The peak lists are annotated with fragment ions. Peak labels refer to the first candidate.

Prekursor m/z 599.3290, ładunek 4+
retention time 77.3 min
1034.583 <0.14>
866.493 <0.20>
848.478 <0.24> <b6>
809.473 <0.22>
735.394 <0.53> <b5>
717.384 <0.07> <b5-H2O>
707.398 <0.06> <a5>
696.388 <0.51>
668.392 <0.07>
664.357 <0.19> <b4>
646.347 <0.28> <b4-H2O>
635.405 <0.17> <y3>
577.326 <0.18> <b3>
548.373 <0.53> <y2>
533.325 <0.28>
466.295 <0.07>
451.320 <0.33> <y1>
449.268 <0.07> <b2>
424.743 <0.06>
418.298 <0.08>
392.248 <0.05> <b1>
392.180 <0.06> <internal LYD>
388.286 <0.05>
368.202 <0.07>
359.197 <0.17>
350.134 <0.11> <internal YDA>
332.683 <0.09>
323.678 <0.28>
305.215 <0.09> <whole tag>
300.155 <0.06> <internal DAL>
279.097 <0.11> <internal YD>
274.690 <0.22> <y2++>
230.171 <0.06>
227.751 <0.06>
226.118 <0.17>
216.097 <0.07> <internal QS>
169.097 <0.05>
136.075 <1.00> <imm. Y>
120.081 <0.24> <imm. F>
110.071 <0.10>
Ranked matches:
1. [+304.2071]-SGQSALYDALFSSQSPK[+304.2071] | 90%
PTMs: a TMTpro tag on the N-terminus and a TMTpro tag on K17
Theoretical neutral mass: 2393.2724 Da
Matched intensity: 63%

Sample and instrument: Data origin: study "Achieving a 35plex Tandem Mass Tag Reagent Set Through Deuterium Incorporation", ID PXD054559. This one is from Homo sapiens. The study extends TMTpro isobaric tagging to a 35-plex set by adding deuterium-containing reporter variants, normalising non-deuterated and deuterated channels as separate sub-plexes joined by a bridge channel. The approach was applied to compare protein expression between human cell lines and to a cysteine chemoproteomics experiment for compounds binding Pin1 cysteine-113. Experimental condition: material: cells. enzyme=trypsin. The data were collected using HCD fragmentation.